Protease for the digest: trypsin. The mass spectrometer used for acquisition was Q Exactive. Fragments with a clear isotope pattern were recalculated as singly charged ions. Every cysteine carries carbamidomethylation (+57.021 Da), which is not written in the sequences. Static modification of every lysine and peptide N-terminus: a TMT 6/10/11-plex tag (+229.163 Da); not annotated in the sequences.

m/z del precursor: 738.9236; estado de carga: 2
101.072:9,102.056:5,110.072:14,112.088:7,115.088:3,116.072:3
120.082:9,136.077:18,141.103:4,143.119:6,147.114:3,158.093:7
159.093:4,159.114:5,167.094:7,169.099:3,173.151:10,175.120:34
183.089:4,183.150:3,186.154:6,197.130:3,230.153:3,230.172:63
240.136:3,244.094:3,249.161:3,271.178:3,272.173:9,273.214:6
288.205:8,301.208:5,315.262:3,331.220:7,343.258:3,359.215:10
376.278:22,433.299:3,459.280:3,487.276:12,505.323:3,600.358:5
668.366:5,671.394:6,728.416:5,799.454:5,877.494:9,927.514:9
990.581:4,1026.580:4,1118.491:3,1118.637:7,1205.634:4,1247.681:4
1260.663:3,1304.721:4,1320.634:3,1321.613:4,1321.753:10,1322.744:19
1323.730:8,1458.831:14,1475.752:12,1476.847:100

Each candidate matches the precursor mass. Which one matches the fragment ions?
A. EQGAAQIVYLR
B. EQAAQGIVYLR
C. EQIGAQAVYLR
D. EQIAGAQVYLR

EQIAGAQVYLR, listed as D.

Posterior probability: 99%
Peak annotations:
175.120	y1
288.205	y2
877.494	y8
990.581	y9
1118.637	y10
359.215	b1
487.276	b2
600.358	b3
671.394	b4
728.416	b5
799.454	b6
927.514	b7
1026.580	b8
158.093	y1-NH3
271.178	y2-NH3
331.220	a1
459.280	a2
1476.847	precursor
101.072	imm Q
102.056	imm E
112.088	imm R-NH3
136.077	imm Y
230.172	cleaved tag